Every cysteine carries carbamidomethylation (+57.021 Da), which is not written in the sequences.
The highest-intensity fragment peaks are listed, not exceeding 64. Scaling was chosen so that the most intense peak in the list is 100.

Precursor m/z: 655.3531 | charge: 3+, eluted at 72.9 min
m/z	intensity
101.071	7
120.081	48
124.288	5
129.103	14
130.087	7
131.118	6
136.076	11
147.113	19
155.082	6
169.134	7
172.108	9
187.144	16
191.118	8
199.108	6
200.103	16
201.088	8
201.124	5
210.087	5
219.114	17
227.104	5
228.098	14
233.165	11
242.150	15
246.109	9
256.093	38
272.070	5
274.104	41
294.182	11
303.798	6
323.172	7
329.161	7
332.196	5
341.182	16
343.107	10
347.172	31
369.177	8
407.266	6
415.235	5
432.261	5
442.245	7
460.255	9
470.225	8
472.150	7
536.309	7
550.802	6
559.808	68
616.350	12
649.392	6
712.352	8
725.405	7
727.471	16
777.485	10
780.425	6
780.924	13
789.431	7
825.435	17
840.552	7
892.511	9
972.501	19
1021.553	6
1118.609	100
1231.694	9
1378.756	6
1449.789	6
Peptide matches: {"DGTIQAFIPEDKLELFK": "99%"}
PTMs: none | Elemental formula: C91H142N20O28 | Error: +3.7 ppm | From protein: Uncharacterized protein LOC116306027 (LOC116306027, A0A6P8J2N0) | Location: 355-371 | Neutral mass: 1963.037 Da | Stretches of unproven order: D1-T3
Peaks accounted for: {"y9": 1118.609, "y9 2+": 559.808, "immonium F": 120.081, "b3": 274.104, "b3-H2O": 256.093, "QAF internal": 347.172, "y1": 147.113, "AF internal": 219.114, "QA internal": 200.103, "IQ internal": 242.150, "y1-H2O": 129.103, "y13-NH3 2+": 780.924, "y10 2+": 616.350, "y2": 294.182, "y6": 777.485, "QA-CO internal": 172.108, "y10": 1231.694, "y7": 892.511, "a3": 246.109, "IQAF internal": 460.255, "b4-H2O": 369.177, "AF-CO internal": 191.118, "PEDKLE internal": 712.352, "PEDK internal": 470.225, "y13 2+": 789.431, "immonium Q": 101.071, "y12 2+": 725.405, "y4": 536.309, "y1-NH3": 130.087, "y9-H2O 2+": 550.802, "y3": 407.266, "y8": 1021.553, "y5": 649.392, "y13-H2O 2+": 780.425, "y12": 1449.789, "y11": 1378.756, "PE-CO internal": 199.108, "AFI internal": 332.196, "PE internal": 227.104}

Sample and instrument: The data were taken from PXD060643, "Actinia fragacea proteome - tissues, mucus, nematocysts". Source species: Actinia fragacea. Sample details: extract: SDT buffer protein extract, trypsin digest. The sample was digested using trypsin. Mass spectrometer: Q Exactive HF. Fragmentation method: HCD.